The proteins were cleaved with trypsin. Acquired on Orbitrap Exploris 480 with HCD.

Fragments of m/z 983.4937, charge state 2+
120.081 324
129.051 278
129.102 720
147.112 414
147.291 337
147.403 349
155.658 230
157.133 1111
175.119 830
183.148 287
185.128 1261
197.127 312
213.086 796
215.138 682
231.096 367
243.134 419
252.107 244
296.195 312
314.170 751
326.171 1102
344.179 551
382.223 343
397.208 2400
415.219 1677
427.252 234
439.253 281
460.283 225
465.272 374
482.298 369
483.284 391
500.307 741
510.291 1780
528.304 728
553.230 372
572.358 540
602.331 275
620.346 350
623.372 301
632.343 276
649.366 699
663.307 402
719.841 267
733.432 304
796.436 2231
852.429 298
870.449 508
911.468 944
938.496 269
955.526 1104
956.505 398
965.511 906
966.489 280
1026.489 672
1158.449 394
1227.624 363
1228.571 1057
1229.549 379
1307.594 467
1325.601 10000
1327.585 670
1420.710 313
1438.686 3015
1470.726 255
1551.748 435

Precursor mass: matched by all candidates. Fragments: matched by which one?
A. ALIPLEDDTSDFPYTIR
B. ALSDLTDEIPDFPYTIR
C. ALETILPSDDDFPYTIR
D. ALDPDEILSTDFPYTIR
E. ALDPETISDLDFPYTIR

The answer is C, ALETILPSDDDFPYTIR. Compare the matched b and y ions: 5 for A, 5 for B, 13 for C, 6 for D and 6 for E.

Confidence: 0.99
Peaks accounted for: 120.08 = F immonium | 157.13 = a(2) | 175.12 = y(1) | 185.13 = b(2) | 197.13 = internal TI-H2O | 213.09 = internal ET-H2O | 215.14 = internal TI | 231.10 = internal ET | 243.13 = internal LE | 314.17 = b(3) | 326.17 = internal LET-H2O | 344.18 = internal LET | 397.21 = b(4)-H2O | 415.22 = b(4) | 500.31 = a(5) | 510.29 = b(5)-H2O | 528.30 = b(5) | 623.37 = b(6)-H2O | 632.34 = y(5)-NH3 | 649.37 = y(5) | 663.31 = y(11)(2+) | 719.84 = y(12)(2+) | 796.44 = y(6) | 911.47 = y(7) | 1026.49 = y(8) | 1307.59 = y(11)-H2O | 1325.60 = y(11) | 1438.69 = y(12)